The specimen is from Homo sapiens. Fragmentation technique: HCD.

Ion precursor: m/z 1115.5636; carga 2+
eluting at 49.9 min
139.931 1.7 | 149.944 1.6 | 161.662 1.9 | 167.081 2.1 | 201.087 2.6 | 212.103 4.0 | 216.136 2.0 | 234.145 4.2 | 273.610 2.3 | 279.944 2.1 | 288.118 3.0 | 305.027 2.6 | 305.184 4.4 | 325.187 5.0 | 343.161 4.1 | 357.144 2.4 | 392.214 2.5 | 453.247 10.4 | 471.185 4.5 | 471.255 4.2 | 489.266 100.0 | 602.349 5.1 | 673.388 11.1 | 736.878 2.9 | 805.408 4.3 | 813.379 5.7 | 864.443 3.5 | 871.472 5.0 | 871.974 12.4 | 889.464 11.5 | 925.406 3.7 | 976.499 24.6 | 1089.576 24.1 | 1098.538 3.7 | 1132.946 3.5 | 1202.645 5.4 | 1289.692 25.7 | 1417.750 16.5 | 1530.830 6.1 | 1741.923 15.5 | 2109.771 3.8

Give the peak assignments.
b2+ (201.09), internal-NP (212.10), y2-H2O+ (216.14), y2+ (234.15), b3+ (288.12), y3+ (305.18), internal-PNL (325.19), internal-PSAS (343.16), b4-H2O+ (357.14), y4+ (392.21), internal-PNLQ (453.25), b5-H2O+ (471.19), y5-H2O+ (471.26), y5+ (489.27), y6+ (602.35), y7+ (673.39), b8+ (813.38), y17++ (871.47), y9+ (889.46), y10+ (976.50), y11+ (1089.58), y12+ (1202.65), y13+ (1289.69), y14+ (1417.75), y15+ (1530.83), y17+ (1741.92)

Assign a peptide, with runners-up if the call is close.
{"AESSNPNLQSLLSTDALPSASK": "very strong"}